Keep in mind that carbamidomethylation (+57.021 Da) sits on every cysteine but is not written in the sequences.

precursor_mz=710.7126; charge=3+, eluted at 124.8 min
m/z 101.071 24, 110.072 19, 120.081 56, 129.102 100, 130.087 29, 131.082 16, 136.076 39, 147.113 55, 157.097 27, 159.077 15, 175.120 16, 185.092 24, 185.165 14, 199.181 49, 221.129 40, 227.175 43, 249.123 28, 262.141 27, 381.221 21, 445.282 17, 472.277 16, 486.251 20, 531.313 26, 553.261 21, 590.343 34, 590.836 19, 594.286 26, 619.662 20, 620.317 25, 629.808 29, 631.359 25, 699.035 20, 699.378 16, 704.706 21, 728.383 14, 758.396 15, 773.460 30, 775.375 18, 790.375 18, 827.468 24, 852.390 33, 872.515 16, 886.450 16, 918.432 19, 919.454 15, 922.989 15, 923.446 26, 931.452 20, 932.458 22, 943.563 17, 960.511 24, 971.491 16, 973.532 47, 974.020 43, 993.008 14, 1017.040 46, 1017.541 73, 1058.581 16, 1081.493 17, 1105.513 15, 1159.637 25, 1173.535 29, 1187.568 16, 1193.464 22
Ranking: {"PSTGERFPVTDAVNKGLVDK": "99%"}
Theoretical neutral mass: 2129.1117 Da
Intensity explained: 46%
Cleavages seen: 12 of 19
Protein match: Plectin (PLEC, Q15149)
Location: 4461-4480
Residues whose order the peaks leave open: G4-F7, P8-V9, N14-K15, G16-V18
Labelled peaks: 120.081 = imm(F), 129.102 = y1-H2O, 130.087 = y1-NH3, 147.113 = y1, 157.097 = a2, 185.092 = b2, 262.141 = y2, 472.277 = y9^2+, 486.251 = b9^2+, 531.313 = y5, 594.286 = b11^2+, 629.808 = b12^2+, 704.706 = prec-H2O^3+, 773.460 = y7, 775.375 = b7, 872.515 = y8, 922.989 = y17^2+, 943.563 = y9, 971.491 = b9, 973.532 = y18^2+, 1017.040 = y19^2+, 1017.541 = y19^2+ M+1, 1058.581 = y10, 1159.637 = y11, 1187.568 = b11

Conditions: The sample was taken from Homo sapiens. The sample: strain: HCC1937; material: cells; extract: HLA class I bound peptides (immunoprecipitation); method: Q Exactive. Fragmentation was carried out by HCD.